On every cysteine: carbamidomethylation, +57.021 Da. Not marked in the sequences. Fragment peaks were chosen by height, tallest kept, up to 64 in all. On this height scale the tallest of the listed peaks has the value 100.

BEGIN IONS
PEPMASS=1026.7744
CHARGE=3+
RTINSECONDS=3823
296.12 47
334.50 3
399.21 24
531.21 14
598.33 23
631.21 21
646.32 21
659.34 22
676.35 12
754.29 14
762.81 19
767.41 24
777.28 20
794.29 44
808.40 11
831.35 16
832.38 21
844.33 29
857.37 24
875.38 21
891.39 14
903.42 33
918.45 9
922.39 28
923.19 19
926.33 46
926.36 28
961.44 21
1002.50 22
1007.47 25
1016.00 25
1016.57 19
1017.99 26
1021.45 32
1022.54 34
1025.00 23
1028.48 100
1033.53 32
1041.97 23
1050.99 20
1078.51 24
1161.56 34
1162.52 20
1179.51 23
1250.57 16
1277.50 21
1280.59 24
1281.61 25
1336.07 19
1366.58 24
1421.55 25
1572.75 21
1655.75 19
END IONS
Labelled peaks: {"296.12": "y2", "754.29": "y6", "926.33": "y8", "922.39": "b10", "1179.51": "b13", "1250.57": "b14", "531.21": "b5-H2O"}
Peptide: FENSAGSGATTGVADPFATSAAAAGDDDDLYN 60%
Observed mass: 3077.301 Da

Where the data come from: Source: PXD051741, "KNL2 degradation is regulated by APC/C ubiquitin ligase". Organism(s): Arabidopsis thaliana. Experimental condition: extract: IgG bead affinity purification, in-gel tryptic digest. Proteins were proteolysed with trypsin. Source instrument: maXis.